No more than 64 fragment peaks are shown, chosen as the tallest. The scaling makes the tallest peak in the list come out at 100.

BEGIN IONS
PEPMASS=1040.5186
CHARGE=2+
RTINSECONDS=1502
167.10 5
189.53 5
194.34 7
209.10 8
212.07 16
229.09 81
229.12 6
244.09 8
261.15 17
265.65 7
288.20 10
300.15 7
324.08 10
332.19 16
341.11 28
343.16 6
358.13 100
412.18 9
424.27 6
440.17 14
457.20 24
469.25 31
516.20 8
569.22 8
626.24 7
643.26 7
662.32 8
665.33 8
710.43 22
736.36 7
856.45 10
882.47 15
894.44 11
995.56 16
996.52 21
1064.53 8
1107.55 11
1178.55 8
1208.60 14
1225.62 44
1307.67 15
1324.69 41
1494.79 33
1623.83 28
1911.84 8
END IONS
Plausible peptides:
  NNEVEGIVTQNGDKIHANK, 99%
Modifications: none
Molecular formula: C86H142N28O32
Error: -5.7 ppm
Explained intensity: 81%
Bond coverage: 13 of 18
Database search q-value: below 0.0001
Order taken from the database: T9-Q10, G12-D13, K14-I15, N18-K19
Peak labels: y2 at 261.15; y3 at 332.19; y4 at 469.25; y6 at 710.43; y8 at 882.47; y9 at 996.52; y11 at 1225.62; y12 at 1324.69; y14 at 1494.79; y15 at 1623.83; b2 at 229.09; b3 at 358.13; b4 at 457.20; b6 at 643.26; y10-NH3 at 1107.55; y11-NH3 at 1208.60; y12-NH3 at 1307.67; b2-NH3 at 212.07; b3-NH3 at 341.11; b4-NH3 at 440.17; b5-NH3 at 569.22; b6-NH3 at 626.24; int. HA at 209.10; int. EV at 229.12; int. NE at 244.09; int. EGI at 300.15; int. NEV at 343.16

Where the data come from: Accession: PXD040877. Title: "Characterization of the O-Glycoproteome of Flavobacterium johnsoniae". The analysed material came from Flavobacterium johnsoniae UW101. Digestion: trypsin. Data acquired on Orbitrap Fusion Lumos.